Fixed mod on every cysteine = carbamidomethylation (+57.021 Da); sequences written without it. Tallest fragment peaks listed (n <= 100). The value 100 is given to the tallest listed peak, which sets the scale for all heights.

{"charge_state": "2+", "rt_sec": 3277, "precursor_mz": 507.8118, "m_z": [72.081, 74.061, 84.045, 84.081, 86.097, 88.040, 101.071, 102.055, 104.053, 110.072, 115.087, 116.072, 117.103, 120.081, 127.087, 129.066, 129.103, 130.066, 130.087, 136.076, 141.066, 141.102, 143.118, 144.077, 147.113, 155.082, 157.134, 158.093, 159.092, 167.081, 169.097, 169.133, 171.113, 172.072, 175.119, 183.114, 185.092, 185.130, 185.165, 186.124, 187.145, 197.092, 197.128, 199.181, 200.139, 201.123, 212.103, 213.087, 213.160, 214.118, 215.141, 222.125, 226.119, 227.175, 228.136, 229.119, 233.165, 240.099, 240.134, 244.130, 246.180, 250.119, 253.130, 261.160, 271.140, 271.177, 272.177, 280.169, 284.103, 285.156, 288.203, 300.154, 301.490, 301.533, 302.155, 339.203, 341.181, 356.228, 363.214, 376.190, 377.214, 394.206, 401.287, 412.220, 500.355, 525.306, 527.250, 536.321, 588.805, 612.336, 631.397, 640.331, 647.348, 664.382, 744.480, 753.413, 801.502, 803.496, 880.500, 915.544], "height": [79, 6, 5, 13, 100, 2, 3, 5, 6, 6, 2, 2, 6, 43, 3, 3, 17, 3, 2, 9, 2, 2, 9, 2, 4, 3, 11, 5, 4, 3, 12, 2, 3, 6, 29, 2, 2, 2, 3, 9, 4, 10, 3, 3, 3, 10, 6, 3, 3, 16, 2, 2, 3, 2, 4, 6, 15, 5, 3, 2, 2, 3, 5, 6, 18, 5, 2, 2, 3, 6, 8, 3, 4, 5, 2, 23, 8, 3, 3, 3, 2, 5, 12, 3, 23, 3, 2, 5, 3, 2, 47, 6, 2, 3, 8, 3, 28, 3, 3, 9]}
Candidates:
#1 VNGLMVILR - 99%
Mods: none; Monoisotopic mass: 1013.6056 Da; Bonds covered: 8 of 8; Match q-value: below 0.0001; Source protein: Adenylosuccinate lyase (purB, A0ABY6I271); Position in protein: 299-307
Marked peaks:
- 72.08: imm V
- 86.10: imm L/I
- 104.05: imm M
- 143.12: GL-28 internal
- 144.08: NG-28 internal
- 158.09: y1-17
- 171.11: GL internal
- 172.07: NG internal
- 175.12: y1
- 185.17: VI-28 internal
- 186.12: a2
- 197.09: b2-17
- 199.18: IL-28 internal
- 213.16: VI internal
- 214.12: b2
- 227.18: IL internal
- 253.13: b3-18
- 271.14: b3
- 271.18: y2-17
- 285.16: NGL internal
- 288.20: y2
- 302.16: GLM internal
- 401.29: y3
- 500.36: y4
- 631.40: y5
- 744.48: y6
- 801.50: y7
- 915.54: y8

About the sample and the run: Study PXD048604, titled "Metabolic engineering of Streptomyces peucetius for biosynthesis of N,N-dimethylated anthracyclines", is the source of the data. The biological material was derived from Streptomyces peucetius subsp. caesius. The sample was digested using trypsin. MS instrument: Q Exactive HF | fragmentation: HCD.